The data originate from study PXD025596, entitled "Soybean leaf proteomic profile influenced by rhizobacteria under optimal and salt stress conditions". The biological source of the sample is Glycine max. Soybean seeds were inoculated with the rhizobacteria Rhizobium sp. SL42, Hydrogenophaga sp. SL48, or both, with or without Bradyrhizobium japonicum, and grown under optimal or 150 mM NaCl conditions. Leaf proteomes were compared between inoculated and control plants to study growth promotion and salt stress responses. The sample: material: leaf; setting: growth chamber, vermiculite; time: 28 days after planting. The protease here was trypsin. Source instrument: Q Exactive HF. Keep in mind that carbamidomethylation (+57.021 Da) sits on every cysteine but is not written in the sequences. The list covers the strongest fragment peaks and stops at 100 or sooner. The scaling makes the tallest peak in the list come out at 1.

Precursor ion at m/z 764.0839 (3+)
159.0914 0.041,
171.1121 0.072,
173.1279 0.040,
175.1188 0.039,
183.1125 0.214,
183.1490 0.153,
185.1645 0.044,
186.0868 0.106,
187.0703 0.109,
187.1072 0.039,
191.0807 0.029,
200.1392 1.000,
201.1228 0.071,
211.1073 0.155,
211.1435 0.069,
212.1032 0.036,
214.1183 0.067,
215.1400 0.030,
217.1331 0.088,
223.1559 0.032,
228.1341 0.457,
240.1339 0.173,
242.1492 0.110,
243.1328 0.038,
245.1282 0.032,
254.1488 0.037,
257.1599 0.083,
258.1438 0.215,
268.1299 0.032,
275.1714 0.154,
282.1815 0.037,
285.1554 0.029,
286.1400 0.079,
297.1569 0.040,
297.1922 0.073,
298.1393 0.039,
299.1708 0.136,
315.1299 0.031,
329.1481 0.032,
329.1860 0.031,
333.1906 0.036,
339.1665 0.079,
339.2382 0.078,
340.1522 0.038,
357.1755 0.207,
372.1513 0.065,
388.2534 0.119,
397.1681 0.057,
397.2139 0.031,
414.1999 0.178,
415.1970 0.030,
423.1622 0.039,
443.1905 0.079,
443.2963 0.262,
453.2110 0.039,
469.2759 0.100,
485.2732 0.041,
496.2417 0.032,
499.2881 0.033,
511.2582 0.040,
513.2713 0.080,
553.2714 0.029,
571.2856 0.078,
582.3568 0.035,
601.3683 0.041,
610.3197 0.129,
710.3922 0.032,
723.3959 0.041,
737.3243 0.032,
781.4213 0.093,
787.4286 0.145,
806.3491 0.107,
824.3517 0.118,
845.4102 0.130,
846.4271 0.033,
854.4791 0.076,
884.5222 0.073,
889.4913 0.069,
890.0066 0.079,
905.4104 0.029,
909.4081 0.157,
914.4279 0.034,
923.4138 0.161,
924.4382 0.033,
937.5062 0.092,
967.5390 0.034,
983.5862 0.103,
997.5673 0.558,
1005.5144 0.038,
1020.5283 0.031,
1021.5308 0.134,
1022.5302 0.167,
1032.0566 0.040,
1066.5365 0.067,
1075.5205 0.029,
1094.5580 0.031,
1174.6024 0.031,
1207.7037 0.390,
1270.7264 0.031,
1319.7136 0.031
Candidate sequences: {"NLEGVAGGAGEKPIPLGENVLQK": "probable"}
Modifications: none
Molecular formula: C100H168N28O33
Backbone bonds with an ion: 10 of 22
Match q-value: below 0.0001
Species: Glycine max
Precursor neutral mass: 2289.230 Da
Residues whose order the peaks leave open: N1-L2, A6-K12, P13-I14, P15-L16, G17-E18, N19-V20, Q22-K23
Annotated peaks: {"200.14": "a2", "997.57": "y9", "228.13": "b2", "1207.70": "y11", "258.14": "y2-NH3", "357.18": "b3", "414.20": "b4", "211.11": "b2-NH3", "275.17": "y2", "183.15": "int. PI-CO", "787.43": "y7", "610.32": "int. PLGENV", "388.25": "y3", "242.15": "int. LQ", "187.07": "int. EG", "186.09": "int. AGG", "257.16": "y2-H2O", "513.27": "b5", "339.17": "b3-H2O", "286.14": "int. EGV", "339.24": "int. KPI", "171.11": "int. VA", "211.14": "int. PI", "889.49": "y18++", "214.12": "int. NV", "397.17": "b4-NH3", "601.37": "y5", "485.27": "a5", "1032.06": "y21++", "243.13": "int. LE", "340.15": "b3-NH3", "967.54": "y20++", "499.29": "y9++", "268.13": "int. EGV-H2O", "496.24": "b5-NH3", "329.19": "a3", "315.13": "int. GAGE", "215.14": "int. LE-CO", "285.16": "int. GVAG"}
Likely co-fragmented peptide: HIEDGQGSVVSSLVDVNIPAKK, charge 3, m/z 764.75; its peaks: y4 443.30, b7 737.32, b8 824.35, y8 884.52, y9 983.59